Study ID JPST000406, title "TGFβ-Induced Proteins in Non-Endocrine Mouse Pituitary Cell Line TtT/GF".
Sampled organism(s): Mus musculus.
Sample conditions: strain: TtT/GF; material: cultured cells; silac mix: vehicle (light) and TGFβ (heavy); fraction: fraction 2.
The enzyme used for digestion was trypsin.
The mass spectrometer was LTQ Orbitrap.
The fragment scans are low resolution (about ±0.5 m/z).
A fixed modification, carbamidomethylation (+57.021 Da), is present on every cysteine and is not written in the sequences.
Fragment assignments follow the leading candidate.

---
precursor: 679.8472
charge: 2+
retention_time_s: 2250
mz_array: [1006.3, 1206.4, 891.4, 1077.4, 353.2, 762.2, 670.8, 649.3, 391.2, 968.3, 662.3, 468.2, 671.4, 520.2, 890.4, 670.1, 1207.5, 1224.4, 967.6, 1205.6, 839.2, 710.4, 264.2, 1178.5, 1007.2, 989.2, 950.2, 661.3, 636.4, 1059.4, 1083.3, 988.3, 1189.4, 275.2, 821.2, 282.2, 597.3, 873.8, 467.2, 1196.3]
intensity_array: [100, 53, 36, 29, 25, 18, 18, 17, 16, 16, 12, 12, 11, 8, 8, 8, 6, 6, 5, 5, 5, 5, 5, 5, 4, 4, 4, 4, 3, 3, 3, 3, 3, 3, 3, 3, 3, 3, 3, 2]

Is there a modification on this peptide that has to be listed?
Yes; a heavy SILAC label on R1 and a heavy SILAC label on K11.

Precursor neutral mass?
1357.680 Da, the result of (m/z minus 1.00728) times 2.

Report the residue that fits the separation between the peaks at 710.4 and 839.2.
The difference is 128.8, which corresponds to glutamate (E), residue mass 129.0.

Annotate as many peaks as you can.
ion	m/z
y2	282.2
y3	353.2
y4	468.2
y5	597.3
y6	710.4
y7	839.2
y8	968.3
y9	1083.3
y10	1196.3
b3	391.2
b4	520.2
b5	649.3
b6	762.2
b7	891.4
b8	1006.3
b9	1077.4
b10	1206.4
y7-18	821.2
y8-18	950.2
b8-18	988.3
b9-18	1059.4
b10-17	1189.4
precursor-18^2	670.8
b8 13C	1007.2
b10 13C	1207.5

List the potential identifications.
R[Label:13C(6)]LDEELEDAEK[Label:13C(6)]
ID confidence: very high, 99%

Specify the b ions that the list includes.
b3, b4, b5, b6, b7, b8, b9 and b10.

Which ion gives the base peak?
The signal at m/z 1006.3 corresponds to b8, namely the first 8 residues (RLDEELED), charge 1+.

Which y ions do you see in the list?
y2, y3, y4, y5, y6, y7, y8, y9 and y10.

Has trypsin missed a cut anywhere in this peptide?
No.